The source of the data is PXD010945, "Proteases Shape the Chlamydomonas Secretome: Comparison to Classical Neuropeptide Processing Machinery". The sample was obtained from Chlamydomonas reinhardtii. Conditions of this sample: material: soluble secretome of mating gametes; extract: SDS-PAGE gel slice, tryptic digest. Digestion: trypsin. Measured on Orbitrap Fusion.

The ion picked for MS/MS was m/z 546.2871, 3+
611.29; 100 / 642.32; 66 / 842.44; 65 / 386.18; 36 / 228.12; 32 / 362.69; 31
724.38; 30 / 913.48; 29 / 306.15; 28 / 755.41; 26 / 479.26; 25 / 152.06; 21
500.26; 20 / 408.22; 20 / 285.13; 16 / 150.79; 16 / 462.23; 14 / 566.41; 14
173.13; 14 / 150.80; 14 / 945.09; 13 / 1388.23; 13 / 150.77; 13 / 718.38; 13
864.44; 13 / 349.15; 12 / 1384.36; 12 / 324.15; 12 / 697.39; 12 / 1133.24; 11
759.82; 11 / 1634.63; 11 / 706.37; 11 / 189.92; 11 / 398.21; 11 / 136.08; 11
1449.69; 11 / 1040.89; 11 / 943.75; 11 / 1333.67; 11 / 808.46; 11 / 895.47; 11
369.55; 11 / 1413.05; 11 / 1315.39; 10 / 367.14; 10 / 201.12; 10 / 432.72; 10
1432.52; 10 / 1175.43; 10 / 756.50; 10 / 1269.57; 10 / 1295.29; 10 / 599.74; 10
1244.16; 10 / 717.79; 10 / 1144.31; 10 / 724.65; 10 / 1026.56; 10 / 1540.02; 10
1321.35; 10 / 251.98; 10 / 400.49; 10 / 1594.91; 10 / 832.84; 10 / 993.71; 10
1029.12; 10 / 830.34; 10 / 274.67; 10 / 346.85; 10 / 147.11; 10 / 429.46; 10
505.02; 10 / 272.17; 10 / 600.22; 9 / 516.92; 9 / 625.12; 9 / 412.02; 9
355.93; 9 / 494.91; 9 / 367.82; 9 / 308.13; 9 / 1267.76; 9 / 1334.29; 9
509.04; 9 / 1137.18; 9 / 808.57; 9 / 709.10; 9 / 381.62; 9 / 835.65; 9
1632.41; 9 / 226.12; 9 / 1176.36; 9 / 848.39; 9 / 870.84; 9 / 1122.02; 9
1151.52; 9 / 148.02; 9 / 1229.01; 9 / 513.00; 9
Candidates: {"HFTPQLASIYANFK": 0.99}
PTMs: none
Molecular formula: C78H113N19O20
Monoisotopic mass: 1635.8409 Da
Matched intensity: 43%
Protein: Thioredoxin domain-containing protein (CHLRE_02g093750v5, A0A2K3E1G0)
Protein's organism: Chlamydomonas reinhardtii
Precursor neutral mass: 1635.839 Da
Order not shown by the fragments: H1-F2, P4-Q5, N12-F13
What each peak is:
611.29  b5+
642.32  y5+
842.44  y7+
386.18  b3+
362.69  b6++
724.38  b6+
913.48  y8+
306.15  b5++
755.41  y6+
479.26  y4+
408.22  y3+
285.13  b2+
462.23  y4-NH3+
173.13  int(SI-CO)
864.44  b8-H2O+
349.15  int(YAN)
706.37  b6-H2O+
398.21  b7++
136.08  immonium Y
895.47  y8-H2O+
201.12  int(SI)
432.72  b8-H2O++
1026.56  y9+
147.11  y1+
226.12  int(PQ)